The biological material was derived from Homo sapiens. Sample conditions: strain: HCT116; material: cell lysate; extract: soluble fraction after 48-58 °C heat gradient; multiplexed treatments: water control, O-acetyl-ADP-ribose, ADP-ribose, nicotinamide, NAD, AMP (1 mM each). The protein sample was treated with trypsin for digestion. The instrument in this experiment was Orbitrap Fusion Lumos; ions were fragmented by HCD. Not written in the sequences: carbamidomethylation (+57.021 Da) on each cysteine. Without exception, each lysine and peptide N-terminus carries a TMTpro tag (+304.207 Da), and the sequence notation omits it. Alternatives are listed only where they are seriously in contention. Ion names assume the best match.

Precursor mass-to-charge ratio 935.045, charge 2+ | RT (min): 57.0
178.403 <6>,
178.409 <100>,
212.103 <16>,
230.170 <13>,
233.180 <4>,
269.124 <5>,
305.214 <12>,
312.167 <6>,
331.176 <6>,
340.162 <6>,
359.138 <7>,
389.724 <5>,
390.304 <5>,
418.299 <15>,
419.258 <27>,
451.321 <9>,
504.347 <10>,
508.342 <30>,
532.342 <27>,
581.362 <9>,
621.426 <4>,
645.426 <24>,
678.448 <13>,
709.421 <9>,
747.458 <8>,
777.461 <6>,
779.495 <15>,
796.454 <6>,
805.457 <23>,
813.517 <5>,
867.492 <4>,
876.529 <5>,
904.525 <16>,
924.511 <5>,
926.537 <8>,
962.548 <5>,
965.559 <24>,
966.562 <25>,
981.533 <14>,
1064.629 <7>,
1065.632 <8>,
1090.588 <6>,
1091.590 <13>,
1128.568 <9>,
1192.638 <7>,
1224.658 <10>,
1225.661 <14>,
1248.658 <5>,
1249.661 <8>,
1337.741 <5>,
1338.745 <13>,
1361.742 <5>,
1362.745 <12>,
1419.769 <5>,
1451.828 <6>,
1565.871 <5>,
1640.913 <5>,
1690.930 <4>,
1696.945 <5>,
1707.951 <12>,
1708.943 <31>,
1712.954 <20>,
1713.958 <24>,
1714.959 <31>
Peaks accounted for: y(1) +K (451.321) | y(2) +G (508.342) | y(3) +I (621.426) | y(4) +G (678.448) | y(5) +T (779.495) | y(7) +GE (965.559) | y(8) +V (1064.629) | y(9) +C (1224.658) | y(10) +L (1337.741) | b(1) +N (419.258) | b(2) +I (532.342) | b(3) +L (645.426) | b(4) +C (805.457) | b(5) +V (904.525) | b(7) +GE (1090.588) | b(9) +TG (1248.658) | b(10) +I (1361.742) | a(2) (504.347) | a(4) (777.461) | a(5) (876.529) | precursor-NH3^2 (926.537) | tag ion (305.214) | y(7)+i (966.562) | y(8)+i (1065.632) | y(9)+i (1225.661) | b(9)+i (1249.661)
ID: NILCVGETGIGK [70%]; NILCVGETGLGK [25%]